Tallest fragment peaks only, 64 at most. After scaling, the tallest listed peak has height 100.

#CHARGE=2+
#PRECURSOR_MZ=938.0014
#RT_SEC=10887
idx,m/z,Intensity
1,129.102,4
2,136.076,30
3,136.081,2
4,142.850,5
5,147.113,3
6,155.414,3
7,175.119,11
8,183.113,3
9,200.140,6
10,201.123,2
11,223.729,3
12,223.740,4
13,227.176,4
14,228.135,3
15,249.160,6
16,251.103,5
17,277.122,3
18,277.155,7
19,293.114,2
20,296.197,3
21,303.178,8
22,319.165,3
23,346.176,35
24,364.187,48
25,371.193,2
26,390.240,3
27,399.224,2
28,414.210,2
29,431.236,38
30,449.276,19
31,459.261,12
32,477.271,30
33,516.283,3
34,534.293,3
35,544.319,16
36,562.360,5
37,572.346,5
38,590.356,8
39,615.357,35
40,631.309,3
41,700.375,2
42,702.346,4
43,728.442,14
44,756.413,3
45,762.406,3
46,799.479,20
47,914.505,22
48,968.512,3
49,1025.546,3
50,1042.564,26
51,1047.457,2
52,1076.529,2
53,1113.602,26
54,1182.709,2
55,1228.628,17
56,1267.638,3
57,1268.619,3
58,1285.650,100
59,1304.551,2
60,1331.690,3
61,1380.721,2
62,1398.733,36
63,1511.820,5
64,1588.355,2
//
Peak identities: 175.119 -> y1+ +R | 303.178 -> y2+ +Q | 431.236 -> y3+ +Q | 544.319 -> y4+ +I | 615.357 -> y5+ +A | 728.442 -> y6+ +L | 799.479 -> y7+ +A | 914.505 -> y8+ +D | 1042.564 -> y9+ +Q | 1113.602 -> y10+ +A | 1228.628 -> y11+ +D | 1285.650 -> y12+ +G | 1398.733 -> y13+ +L | 1511.820 -> y14+ +L | 756.413 -> y14++ | 201.123 -> b2+ +LS | 364.187 -> b3+ +Y | 477.271 -> b4+ +L | 590.356 -> b5+ +L | 762.406 -> b7+ +GD | 1076.529 -> b10+ +AQD | 1331.690 -> b13+ +ALA | 414.210 -> y3-NH3+ | 1025.546 -> y9-NH3+ | 1267.638 -> y12-H2O+ | 1268.619 -> y12-NH3+ | 1380.721 -> y13-H2O+ | 183.113 -> b2-H2O+ | 346.176 -> b3-H2O+ | 459.261 -> b4-H2O+ | 572.346 -> b5-H2O+ | 449.276 -> a4+ | 562.360 -> a5+ | 227.176 -> int LL | 249.160 -> int YL-CO | 251.103 -> int SY | 277.155 -> int YL | 371.193 -> int DALA | 390.240 -> int YLL | 399.224 -> int LLGD | 136.076 -> imm. Y
Candidate peptides: {"LSYLLGDAQDALAIQQR": "99%"}
Chemical formula: C82H135N23O27 | Mass error: -0.8 ppm | Intensity explained: 90% | Order taken from the database: L1-S2

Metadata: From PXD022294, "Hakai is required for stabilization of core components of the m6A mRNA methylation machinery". The material is from Drosophila melanogaster. The sample: strain: S2R+; material: cells; genotype: control knockdown (lacZ dsRNA). Protease used: trypsin. Setup: Q Exactive Plus, HCD.